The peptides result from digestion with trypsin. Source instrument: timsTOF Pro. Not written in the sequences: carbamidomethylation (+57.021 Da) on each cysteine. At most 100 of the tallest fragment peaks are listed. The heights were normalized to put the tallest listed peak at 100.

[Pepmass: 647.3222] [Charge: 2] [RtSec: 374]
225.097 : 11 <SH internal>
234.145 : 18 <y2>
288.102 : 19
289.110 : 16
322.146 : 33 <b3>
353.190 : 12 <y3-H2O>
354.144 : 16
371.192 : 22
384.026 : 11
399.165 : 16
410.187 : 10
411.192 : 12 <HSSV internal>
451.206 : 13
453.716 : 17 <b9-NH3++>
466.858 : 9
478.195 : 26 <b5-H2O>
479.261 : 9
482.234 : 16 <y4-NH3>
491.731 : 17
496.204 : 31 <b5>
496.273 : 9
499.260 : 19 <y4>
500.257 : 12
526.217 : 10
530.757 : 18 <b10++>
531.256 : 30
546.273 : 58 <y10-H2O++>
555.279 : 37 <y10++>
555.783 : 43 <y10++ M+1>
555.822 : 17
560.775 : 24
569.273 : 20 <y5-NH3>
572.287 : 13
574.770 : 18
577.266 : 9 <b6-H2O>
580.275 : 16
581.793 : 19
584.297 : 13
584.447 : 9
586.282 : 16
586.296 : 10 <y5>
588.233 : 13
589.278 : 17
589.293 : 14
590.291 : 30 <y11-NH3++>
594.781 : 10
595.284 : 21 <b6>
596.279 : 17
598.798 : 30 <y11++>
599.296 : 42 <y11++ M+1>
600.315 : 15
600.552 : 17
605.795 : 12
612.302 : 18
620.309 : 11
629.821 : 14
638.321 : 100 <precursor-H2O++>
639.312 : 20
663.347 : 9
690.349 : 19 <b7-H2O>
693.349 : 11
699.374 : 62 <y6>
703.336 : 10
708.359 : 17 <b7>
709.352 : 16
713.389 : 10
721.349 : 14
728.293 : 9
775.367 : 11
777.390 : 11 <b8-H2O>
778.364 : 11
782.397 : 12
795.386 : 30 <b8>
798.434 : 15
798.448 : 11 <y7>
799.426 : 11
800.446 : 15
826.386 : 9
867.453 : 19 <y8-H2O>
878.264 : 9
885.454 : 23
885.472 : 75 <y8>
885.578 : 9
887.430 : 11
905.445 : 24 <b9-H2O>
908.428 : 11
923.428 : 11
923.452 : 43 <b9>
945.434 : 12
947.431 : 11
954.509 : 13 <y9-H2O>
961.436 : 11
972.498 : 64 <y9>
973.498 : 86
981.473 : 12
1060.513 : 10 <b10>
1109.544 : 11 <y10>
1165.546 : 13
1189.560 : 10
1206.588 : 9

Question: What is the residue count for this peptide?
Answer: 12 residues long.

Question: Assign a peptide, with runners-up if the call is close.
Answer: PSHSSVISQHSK
Posterior probability: 99%